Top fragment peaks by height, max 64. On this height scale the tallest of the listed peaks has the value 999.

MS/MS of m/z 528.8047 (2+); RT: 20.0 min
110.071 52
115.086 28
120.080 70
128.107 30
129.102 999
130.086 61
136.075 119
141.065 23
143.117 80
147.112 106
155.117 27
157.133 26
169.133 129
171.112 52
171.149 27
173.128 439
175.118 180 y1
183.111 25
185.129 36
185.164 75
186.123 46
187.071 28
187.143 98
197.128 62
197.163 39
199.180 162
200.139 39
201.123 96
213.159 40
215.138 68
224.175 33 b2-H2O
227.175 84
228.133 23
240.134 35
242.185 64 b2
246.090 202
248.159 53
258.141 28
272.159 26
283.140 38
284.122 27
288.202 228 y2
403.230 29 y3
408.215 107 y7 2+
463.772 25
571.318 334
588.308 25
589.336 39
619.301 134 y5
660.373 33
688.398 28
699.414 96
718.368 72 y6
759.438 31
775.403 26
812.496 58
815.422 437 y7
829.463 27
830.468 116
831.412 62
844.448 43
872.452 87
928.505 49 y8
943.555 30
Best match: KLPVTDDIR, probability 99%
Formula: C46H81N13O15; Calculated monoisotopic mass: 1055.5975 Da; Precursor mass error: -2.5 ppm; Explained intensity: 22%; Cleavages seen: 7 of 8; Order taken from the database: T5-D6

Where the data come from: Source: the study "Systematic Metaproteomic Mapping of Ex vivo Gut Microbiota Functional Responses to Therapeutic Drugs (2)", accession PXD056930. Recorded for this sample: organism: human gut metagenome; material: feces (ex vivo cultured gut microbiota). Digestion enzyme: trypsin. Which instrument and fragmentation? Orbitrap Exploris 480 and HCD.